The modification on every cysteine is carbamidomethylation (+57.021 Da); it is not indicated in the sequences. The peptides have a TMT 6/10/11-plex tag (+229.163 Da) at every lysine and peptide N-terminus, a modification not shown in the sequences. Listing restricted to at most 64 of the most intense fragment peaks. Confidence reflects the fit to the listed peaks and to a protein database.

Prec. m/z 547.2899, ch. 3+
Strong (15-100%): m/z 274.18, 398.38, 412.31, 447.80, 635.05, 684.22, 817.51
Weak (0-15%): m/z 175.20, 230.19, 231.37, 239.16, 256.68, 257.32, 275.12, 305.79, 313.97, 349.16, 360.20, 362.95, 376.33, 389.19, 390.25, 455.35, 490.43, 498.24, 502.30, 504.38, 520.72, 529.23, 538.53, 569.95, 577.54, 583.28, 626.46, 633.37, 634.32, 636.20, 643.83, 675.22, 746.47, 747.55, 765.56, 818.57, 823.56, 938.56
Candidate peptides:
1. RGS(+79.97)NVALMLDVR | 0.99
Chemical formula: C63[13C]4H120N20[15N]O22PS | Explained intensity: 81% | Cleavages seen: 6 of 11 | From protein: Tyrosine-protein phosphatase non-receptor type 7 (PTPN7, P35236) | Location: 42-53 | Species: Homo sapiens | Precursor neutral mass: 1638.848 Da | Residues the ladder does not order: R1-V5, L9-D10
Annotation: y1 175.20 | y2 274.18 | y4 502.30 | y5 633.37 | y6 746.47 | y7 817.51 | b5^2 412.31 | b6^2 447.80 | b7^2 504.38 | b8^2 569.95 | b10^2 684.22 | b3-H3PO4^2 256.68 | b4-H3PO4^2 313.97 | b7-H3PO4^2 455.35 | b8-H3PO4^2 520.72 | b9-H3PO4^2 577.54 | b10-H3PO4^2 635.05 | b9^2 or b4-H3PO4 626.46 | y5+i 634.32 | y6+i 747.55 | y7+i 818.57

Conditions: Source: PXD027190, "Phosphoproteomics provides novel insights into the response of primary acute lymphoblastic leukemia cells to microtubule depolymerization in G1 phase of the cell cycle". Origin (species): Homo sapiens. Sample details: strain: ALL-5 primary acute lymphoblastic leukemia cells; material: cells (G1 phase, elutriated); health: acute lymphoblastic leukemia; medium: Iscove's Modified Dulbecco's Medium with supplements; extract: phosphopeptide enriched (TiO2 and Fe-NTA). The protease here was trypsin. Acquisition was done on Orbitrap Fusion Lumos. Fragment tolerance: 0.5 m/z.